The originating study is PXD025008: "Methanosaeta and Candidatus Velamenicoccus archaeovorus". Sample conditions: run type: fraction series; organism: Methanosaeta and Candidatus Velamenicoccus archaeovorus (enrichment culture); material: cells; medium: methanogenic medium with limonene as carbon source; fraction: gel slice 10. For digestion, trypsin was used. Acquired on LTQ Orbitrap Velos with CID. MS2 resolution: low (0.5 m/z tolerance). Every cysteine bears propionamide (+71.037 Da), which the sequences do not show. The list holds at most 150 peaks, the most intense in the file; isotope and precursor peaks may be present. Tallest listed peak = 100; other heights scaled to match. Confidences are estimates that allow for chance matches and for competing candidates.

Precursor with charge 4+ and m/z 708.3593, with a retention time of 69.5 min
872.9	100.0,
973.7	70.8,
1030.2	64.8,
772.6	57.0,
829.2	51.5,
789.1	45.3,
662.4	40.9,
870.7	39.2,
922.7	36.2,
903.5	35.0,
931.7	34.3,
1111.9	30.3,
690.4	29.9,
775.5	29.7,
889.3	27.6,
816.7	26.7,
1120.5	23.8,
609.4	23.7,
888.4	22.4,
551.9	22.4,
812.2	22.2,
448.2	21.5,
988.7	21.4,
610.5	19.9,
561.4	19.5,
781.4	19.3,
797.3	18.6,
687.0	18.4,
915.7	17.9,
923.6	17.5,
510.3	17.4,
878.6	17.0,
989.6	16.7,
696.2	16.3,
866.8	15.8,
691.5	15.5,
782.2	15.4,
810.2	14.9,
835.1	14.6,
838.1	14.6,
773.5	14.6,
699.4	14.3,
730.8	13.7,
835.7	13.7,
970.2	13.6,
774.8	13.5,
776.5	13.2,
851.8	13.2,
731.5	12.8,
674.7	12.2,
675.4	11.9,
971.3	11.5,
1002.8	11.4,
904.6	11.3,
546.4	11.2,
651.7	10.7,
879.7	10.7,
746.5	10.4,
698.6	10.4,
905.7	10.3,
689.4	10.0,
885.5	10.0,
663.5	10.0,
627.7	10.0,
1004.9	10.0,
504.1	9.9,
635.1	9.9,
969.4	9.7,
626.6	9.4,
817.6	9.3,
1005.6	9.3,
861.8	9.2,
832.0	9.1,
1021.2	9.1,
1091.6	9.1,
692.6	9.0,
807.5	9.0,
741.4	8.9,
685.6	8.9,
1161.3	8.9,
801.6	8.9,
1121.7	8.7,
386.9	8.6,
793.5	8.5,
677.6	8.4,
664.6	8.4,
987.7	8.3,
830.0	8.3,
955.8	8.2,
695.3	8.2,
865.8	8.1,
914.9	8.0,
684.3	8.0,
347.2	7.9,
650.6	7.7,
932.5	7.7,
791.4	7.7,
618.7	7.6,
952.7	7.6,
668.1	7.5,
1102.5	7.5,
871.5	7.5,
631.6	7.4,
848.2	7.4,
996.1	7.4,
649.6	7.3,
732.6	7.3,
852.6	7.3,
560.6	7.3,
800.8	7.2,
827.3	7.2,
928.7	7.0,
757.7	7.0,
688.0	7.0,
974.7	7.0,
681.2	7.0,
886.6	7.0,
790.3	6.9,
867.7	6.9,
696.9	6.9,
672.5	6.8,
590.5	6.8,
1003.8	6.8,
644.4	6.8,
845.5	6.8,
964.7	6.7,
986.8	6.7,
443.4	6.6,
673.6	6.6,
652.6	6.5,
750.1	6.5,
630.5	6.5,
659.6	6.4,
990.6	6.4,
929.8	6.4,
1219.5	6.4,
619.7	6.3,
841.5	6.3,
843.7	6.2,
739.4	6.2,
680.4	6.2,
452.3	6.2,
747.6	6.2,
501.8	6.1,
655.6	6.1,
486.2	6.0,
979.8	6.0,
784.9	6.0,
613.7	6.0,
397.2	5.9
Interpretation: DVLLKEETYYFEKGDDIYVLSYK [99%]
Modified residues: none
Molecular formula: C133H196N26O42
Calculated monoisotopic mass: 2829.4000 Da
Mass error: +2.8 ppm
Explained intensity: 25%
Neutral mass: 2829.408 Da
Order not shown by the fragments: D1-V2, L3-E7, T8-Y9, F11-D16, S21-K23
Explained peaks:
397.2 y3+
510.3 y4+
546.4 b9++
609.4 y5+
680.4 b6-H2O+
772.6 y6+
773.5 y6+ 13C
789.1 y13++
870.7 y14++
872.9 y21+++
885.5 y7+
886.6 y7+ 13C
973.7 b16++
1002.8 y16++
1030.2 b17++
1091.6 b9+
1111.9 b18++
1161.3 b19++